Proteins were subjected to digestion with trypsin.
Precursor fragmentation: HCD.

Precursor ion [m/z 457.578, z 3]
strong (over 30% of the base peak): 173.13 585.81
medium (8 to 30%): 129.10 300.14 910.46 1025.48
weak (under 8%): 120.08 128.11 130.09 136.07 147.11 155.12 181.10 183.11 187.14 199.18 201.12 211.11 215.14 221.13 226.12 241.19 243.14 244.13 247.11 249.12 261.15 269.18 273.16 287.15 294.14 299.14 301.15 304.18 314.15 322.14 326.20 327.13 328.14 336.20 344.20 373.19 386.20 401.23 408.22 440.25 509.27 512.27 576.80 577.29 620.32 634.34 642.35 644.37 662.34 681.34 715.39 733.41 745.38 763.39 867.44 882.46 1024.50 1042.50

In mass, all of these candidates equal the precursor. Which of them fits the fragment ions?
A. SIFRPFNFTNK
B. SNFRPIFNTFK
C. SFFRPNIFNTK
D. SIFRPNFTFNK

Choice D, SIFRPNFTFNK.

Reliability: very high
Labelled peaks:
  147.11 y1
  261.15 y2
  408.22 y3
  509.27 y4
  867.44 y7
  512.27 y8(2+)
  585.81 y9(2+)
  642.35 y10(2+)
  201.12 b2
  715.39 b6
  129.10 y1-H2O
  130.09 y1-NH3
  243.14 y2-H2O
  244.13 y2-NH3
  576.80 y9-H2O(2+)
  577.29 y9-NH3(2+)
  183.11 b2-H2O
  173.13 a2
  221.13 internal FT-CO
  249.12 internal FT
  304.18 internal FR
  401.23 internal FRP
  120.08 Imm-F